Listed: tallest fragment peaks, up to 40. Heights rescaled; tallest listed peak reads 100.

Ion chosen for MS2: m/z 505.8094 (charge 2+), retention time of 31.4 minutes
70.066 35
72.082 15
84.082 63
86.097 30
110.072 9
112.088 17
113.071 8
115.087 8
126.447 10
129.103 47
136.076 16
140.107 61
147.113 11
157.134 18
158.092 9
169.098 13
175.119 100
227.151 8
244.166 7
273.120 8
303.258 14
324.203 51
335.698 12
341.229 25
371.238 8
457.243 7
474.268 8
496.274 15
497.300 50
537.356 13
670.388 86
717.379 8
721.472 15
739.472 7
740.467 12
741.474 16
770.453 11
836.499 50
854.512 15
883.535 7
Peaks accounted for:
70.066,imm(P)
72.082,imm(V)
112.088,imm(R-NH3)
157.134,a1
158.092,y1-NH3
175.119,y1
273.120,y2-NH3
324.203,b2-NH3
335.698,y5++
341.229,b2
457.243,y3-NH3
474.268,y3
496.274,int PVK[+56.0262]D
497.300,parent-NH3++
537.356,b4
670.388,y5
721.472,b5
836.499,b6
Call: K[+56.0262]RPVK[+56.0262]DR
ID confidence: 0.80
Runners-up: none in contention
Precursor neutral mass: 1009.604 Da

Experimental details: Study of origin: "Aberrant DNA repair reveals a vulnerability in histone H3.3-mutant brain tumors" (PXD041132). The material is from Homo sapiens. Recorded for this sample: strain: U2OS; material: cells (histone gel bands from total extract). The peptides result from digestion with trypsin. Fragmentation: HCD; instrument: Q Exactive HF.